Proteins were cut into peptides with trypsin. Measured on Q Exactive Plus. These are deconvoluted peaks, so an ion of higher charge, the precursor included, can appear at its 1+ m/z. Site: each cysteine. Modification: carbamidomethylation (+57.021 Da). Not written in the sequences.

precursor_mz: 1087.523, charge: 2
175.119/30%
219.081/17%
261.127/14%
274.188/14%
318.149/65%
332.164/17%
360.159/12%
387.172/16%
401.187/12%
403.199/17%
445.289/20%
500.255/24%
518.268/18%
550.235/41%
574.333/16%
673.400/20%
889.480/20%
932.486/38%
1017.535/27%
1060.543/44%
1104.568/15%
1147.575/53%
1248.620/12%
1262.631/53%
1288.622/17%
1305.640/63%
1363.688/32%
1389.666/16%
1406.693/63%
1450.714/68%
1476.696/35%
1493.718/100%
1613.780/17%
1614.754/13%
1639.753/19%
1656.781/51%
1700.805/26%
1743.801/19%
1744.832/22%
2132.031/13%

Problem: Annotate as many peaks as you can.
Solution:
| m/z | ion |
|---|---|
| 175.119 | y1 +R |
| 274.188 | y2 +V |
| 445.289 | y3 +K[+43.0058] |
| 574.333 | y4 +E |
| 673.400 | y5 +V |
| 932.486 | y8 +GSD |
| 1060.543 | y10 +GA |
| 1147.575 | y11 +S |
| 1248.620 | y12 +T |
| 1305.640 | y13 +G |
| 1406.693 | y14 +T |
| 1493.718 | y15 +S |
| 1656.781 | y16 +Y |
| 1743.801 | y17 +S |
| 318.149 | b3 +VAM[+15.9949] |
| 518.268 | b5 +LS |
| 1288.622 | y13-NH3 |
| 1389.666 | y14-NH3 |
| 1476.696 | y15-NH3 |
| 1639.753 | y16-NH3 |
| 500.255 | b5-H2O |
| 219.081 | AM[+15.9949] internal |
| 261.127 | M[+15.9949]L internal |
| 332.164 | AM[+15.9949]L internal |

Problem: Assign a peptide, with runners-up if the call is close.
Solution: VAM[+15.9949]LSYSTGTSGAGSDVEK[+43.0058]VR 0.90

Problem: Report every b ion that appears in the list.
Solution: b3 and b5.

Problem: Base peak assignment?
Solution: The peak at m/z 1493.718 belongs to y15, i.e. the last 15 residues (STGTSGAGSDVEKVR), charge 1+.

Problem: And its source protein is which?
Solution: Phosphate acetyltransferase (DN595_02365, A0AB37VNK8), residues 585 to 605; number of other genes with the same peptide: 8.

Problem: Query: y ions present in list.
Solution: y1, y2, y3, y4, y5, y8, y10, y11, y12, y13, y14, y15, y16 and y17.